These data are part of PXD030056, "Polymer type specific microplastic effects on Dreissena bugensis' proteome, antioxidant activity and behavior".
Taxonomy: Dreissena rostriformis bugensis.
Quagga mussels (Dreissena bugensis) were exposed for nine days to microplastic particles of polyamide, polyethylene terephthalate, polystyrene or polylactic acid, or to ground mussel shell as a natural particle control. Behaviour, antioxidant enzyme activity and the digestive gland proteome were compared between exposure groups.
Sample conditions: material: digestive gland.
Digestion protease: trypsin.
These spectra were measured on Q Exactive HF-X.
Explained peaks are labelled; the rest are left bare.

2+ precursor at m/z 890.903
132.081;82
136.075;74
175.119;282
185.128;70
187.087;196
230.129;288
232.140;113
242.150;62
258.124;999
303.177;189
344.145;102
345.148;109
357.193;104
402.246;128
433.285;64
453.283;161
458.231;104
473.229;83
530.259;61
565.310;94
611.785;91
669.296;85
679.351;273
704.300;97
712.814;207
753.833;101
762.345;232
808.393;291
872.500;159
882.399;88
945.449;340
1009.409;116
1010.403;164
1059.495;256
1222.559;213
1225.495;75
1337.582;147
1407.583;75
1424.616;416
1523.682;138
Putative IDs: none found
Measured neutral mass: 1779.791 Da